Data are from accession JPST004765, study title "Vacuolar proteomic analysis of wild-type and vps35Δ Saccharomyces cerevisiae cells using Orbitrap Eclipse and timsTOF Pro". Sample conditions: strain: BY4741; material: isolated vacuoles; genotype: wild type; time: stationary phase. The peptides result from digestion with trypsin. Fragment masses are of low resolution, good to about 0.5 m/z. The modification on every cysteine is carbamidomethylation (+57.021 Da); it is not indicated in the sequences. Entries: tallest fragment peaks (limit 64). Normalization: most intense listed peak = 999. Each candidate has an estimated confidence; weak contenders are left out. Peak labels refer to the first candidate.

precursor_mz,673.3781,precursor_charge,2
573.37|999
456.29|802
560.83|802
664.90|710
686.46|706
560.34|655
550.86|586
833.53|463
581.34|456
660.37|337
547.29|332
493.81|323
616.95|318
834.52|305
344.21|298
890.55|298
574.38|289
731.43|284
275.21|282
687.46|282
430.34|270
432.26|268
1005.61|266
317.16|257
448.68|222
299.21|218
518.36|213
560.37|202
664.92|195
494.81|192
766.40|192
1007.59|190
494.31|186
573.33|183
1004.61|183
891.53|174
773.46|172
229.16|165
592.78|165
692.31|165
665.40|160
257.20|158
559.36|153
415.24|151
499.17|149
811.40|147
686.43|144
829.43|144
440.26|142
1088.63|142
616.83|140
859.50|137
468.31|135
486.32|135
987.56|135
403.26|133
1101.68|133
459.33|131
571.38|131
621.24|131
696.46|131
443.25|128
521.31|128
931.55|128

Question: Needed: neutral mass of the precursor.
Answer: From (m/z − 1.00728) × 2 we get 1344.742 Da.

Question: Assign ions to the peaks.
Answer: 275.21 = y2 +QK, 459.33 = y4 +AI, 573.37 = y5 +N, 686.46 = y6 +L, 833.53 = y7 +F, 890.55 = y8 +G, 1004.61 = y9 +N, 559.36 = y10^2 +L, 616.95 = y11^2 +D, 229.16 = b2 +LD, 456.29 = b4 +LN, 660.37 = b6 +GF, 773.46 = b7 +L, 257.20 = y2-H2O, 987.56 = y9-NH3, 859.50 = a8, 574.38 = y5+i, 687.46 = y6+i, 834.52 = y7+i, 891.53 = y8+i

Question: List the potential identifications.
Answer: LDLNGFLNAIQK 0.99

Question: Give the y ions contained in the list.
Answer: y2, y4, y5, y6, y7, y8, y9, y10 and y11.

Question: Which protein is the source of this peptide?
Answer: Aspartate aminotransferase, cytoplasmic (AAT2, P23542), residues 162 to 173.

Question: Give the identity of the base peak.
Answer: m/z 573.37 = y5; the last 5 residues (NAIQK), charge 1+.